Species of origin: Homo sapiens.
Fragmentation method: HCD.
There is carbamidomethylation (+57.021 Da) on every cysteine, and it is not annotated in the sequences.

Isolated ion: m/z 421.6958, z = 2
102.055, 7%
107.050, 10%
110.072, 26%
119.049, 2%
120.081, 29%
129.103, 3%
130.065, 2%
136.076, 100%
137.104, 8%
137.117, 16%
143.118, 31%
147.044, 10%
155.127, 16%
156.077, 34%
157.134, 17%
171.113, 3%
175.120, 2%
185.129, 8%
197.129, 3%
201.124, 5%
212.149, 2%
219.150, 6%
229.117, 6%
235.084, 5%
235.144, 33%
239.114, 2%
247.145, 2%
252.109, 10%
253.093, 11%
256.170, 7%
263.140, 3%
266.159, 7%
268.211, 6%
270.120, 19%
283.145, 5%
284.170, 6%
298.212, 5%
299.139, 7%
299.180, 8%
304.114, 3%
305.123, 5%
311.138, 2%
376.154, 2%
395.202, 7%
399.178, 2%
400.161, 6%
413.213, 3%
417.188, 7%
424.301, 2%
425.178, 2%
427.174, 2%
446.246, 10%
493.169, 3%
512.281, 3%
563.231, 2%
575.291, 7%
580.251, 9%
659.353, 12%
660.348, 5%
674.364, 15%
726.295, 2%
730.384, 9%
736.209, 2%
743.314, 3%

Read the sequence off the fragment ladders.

The uncharged mass of the precursor at m/z 421.6958 (2+) is 841.377 Da.

y fragments, read from the C-terminus, starting with one water and one proton (19.018):
y1 156.077: +137.059 = H
y2 270.120: +114.043 = N
y3 417.188: +147.068 = F
y4 580.251: +163.063 = Y
y5 743.314: +163.063 = Y
What is left from the last y ion to MH+: 99.07 = V

Peptide: VYYFNH | calculated mass: 841.376 Da.

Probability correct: 99%
Peaks accounted for:
110.072 immonium H
120.081 immonium F
136.076 immonium Y
156.077 y1
235.144 a2
252.109 y2-H2O
253.093 y2-NH3
263.140 b2
270.120 y2
283.145 int. YF-CO
311.138 int. YF
399.178 y3-H2O
400.161 y3-NH3
417.188 y3
563.231 y4-NH3
580.251 y4
726.295 y5-NH3
743.314 y5